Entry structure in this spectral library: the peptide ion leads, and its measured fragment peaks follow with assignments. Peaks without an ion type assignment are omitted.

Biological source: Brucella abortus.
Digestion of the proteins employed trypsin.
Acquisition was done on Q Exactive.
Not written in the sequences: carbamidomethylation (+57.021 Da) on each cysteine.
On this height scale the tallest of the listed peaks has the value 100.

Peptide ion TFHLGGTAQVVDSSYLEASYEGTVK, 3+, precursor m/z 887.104
129.103 6 y_1-H2O
130.087 5 y_1-NH3
136.076 55 immonium Y
147.113 14 y_1
215.104 6 internal-VD
223.109 13 internal-SY-CO
243.134 12 internal-LE
246.182 6 y_2
251.103 5 internal-SY
314.170 7 internal-VVD
404.251 43 y_4
448.720 5 b_9-NH3(2+)
457.228 26 b_9(2+)
499.269 7 b_4
506.764 28 b_10(2+)
533.293 22 y_5
556.297 8 b_5
613.816 7 b_12(2+)
691.841 5 b_14-H2O(2+)
696.358 38 y_6
714.354 16 b_7
767.390 5 b_8-H2O
773.384 6 b_15-H2O(2+)
783.391 77 y_7
785.401 32 b_8
836.427 6 y_8-H2O
854.423 84 y_8
913.457 90 b_9
965.463 19 y_9-H2O
983.471 100 y_9
1012.522 72 b_10
1078.525 5 y_10-H2O
1096.555 98 y_10
1111.595 28 b_11
1226.609 14 b_12
1259.626 37 y_11
1346.649 15 y_12
1382.667 17 b_14-H2O
1400.683 6 b_14
1433.670 15 y_13
1545.723 6 b_15-H2O
1548.705 27 y_14
1647.776 16 y_15
Conf.: very strong

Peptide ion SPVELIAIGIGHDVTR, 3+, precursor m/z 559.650
157.107 56 y_1-H2O
175.120 12 y_1
185.092 36 b_2
284.161 14 b_3
342.674 10 y_6(2+)
356.218 11 internal-ELI
375.235 17 y_3
427.729 32 y_8(2+)
484.270 11 y_9(2+)
627.316 10 y_5
684.344 53 y_6
854.448 100 y_8
967.527 35 y_9
1038.571 56 y_10
Conf.: very strong

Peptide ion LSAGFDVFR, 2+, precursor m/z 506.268
120.081 28 immonium F
131.082 9 internal-SA-CO
158.092 2 y_1-NH3
159.077 3 internal-SA
173.129 42 a_2
175.120 19 y_1
183.113 25 b_2-H2O
201.124 23 b_2
254.151 4 b_3-H2O
263.103 3 internal-FD
305.162 8 y_2-NH3
320.125 7 internal-GFD
322.188 4 y_2
391.161 3 internal-AGFD
421.256 37 y_3
519.257 2 y_4-NH3
536.286 28 y_4
683.349 20 y_5
740.375 74 y_6
794.382 3 y_7-NH3
811.411 99 y_7
880.432 7 y_8-H2O
898.445 100 y_8
Conf.: very strong

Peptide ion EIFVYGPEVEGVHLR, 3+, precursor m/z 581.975
120.081 100 immonium F
136.076 28 immonium Y
175.119 16 y_1
199.109 17 internal-PE-CO
215.140 82 a_2
219.150 53 internal-FV-CO
225.124 9 b_2-H2O
227.103 24 internal-PE
237.135 4 internal-VH
243.134 35 b_2
247.144 12 internal-FV
284.124 21 internal-GPE
288.203 4 y_2
326.172 13 internal-PEV
372.192 22 b_3-H2O
383.192 3 internal-GPEV
390.202 12 b_3
405.239 3 y_7(2+)
425.262 23 y_3
447.187 5 internal-YGPE
460.756 4 y_8-H2O(2+)
471.258 3 b_4-H2O
518.285 55 y_9(2+)
524.335 3 y_4
538.286 3 y_10-NH3(2+)
546.796 32 y_10(2+)
564.332 3 y_5-NH3
619.813 3 y_11-NH3(2+)
628.323 15 y_11(2+)
710.389 84 y_6
809.463 52 y_7
920.491 4 y_8-H2O
938.506 24 y_8
1035.555 19 y_9
1092.580 36 y_10
1255.635 11 y_11
Conf.: very strong